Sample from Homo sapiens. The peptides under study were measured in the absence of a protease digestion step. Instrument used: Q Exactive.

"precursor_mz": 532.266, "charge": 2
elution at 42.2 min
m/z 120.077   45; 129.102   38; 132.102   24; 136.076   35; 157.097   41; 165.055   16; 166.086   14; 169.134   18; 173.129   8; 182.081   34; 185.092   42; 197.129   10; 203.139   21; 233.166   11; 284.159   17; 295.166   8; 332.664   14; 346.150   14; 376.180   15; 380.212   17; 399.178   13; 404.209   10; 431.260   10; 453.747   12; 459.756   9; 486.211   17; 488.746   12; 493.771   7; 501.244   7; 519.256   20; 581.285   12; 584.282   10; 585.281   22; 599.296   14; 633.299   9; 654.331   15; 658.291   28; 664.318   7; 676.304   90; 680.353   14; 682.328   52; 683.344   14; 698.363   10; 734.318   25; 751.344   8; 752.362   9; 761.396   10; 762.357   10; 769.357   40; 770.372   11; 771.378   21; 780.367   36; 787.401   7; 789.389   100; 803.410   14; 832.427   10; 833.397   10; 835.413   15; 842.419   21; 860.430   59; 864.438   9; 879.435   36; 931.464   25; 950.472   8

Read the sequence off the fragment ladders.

Precursor m/z 532.266 at 2+ works out to 1062.517 Da neutral mass.

Beginning at water plus a proton (19.018), read the y ions from the C-terminus:
y1 182.081: +163.063 = Y
y2 295.166: +113.085 = L/I
y4 519.256: +224.090 = a gap (could be H + S, in either order)
y5 633.299: +114.043 = N
y6 780.367: +147.068 = F
y7 879.435: +99.068 = V
The last y ion falls 184.09 short of MH+, which corresponds to a gap (could be P + S, in either order)

b ladder, read from the N-terminal end, beginning with a proton (1.007):
b2 185.092: +184.085 = a gap (could be P + S, in either order)
b3 284.159: +99.067 = V
b? 682.328: +398.169 = a gap, left open
b? 769.357: +87.029 = S
What is left from the last b ion to MH+ less water: 276.16 = a gap (could be L/I + Y, in either order)

Given the precursor mass, the b ion at 682.328 and the y ion at 519.256 break bonds that are 137.05 apart: H

Combined: (184.085 Da)VFNHSLY. These steps give only the mass of each gap. Leu and Ile weigh the same, so both are written L.

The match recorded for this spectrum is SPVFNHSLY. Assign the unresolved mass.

SP accounts for the 184.085 gap (calc. 184.085).
The whole peptide comes to 1062.513 Da, against 1062.517 measured.

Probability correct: 0.99
Explained peaks: immonium Y 136.076 | a2 157.097 | y1 182.081 | b2 185.092 | b3 284.159 | y2 295.166 | b6-H2O²⁺ 332.664 | b7-H2O²⁺ 376.180 | int. FNH 399.178 | int. FNHS 486.211 | y8²⁺ 488.746 | y4-H2O 501.244 | y4 519.256 | y5 633.299 | a6 654.331 | b6-H2O 664.318 | b6 682.328 | b7-H2O 751.344 | y6-H2O 762.357 | b7 769.357 | y6 780.367 | b8-H2O 864.438 | y7 879.435